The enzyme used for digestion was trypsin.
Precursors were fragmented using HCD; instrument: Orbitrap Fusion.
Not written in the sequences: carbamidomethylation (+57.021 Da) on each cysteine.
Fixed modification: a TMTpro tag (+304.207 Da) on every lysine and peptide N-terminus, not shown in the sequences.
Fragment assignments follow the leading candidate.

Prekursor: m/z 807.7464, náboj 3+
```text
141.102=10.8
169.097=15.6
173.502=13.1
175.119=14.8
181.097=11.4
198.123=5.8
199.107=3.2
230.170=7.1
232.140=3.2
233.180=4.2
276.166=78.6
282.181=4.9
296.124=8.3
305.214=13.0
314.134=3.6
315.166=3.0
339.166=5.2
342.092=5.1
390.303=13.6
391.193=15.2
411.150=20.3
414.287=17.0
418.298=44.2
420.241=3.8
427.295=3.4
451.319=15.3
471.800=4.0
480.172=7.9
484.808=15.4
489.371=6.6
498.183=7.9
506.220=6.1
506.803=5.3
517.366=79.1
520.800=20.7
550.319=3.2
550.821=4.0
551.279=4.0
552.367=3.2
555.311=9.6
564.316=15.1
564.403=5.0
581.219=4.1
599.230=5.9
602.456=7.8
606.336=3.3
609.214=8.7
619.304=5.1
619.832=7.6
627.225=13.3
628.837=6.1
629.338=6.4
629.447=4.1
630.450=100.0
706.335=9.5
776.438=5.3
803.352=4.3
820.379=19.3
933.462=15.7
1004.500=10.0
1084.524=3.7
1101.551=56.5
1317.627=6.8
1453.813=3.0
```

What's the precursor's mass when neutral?
2420.217 Da, from (m/z − 1.00728) × 3.

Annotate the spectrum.
int(PA-CO) (141.102) | int(PA) (169.097) | y(1) (175.119) | y(2) (276.166) | int(PAL) (282.181) | int(SEP-H2O) (296.124) | tag ion (305.214) | int(SEP) (314.134) | int(LNS) (315.166) | a(1) (390.303) | y(3) (391.193) | b(1) (418.298) | a(2) (489.371) | y(4) (506.220) | b(2) (517.366) | y(10)²⁺ (551.279) | a(3) (602.456) | y(5) (619.304) | b(3) (630.450) | y(6) (706.335) | y(7)-NH3 (803.352) | y(7) (820.379) | y(8) (933.462) | y(9) (1004.500) | y(10)-NH3 (1084.524) | y(10) (1101.551) | y(12) (1317.627)

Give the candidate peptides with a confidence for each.
LVLPM[+15.9949]DDSEPALNSLDDTR
ID confidence: highly likely, 90%
Runners-up: none close

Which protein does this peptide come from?
Sodium/hydrogen exchanger 6 (Slc9a6, D3ZJ86), residues 699 to 717.

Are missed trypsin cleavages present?
No missed sites.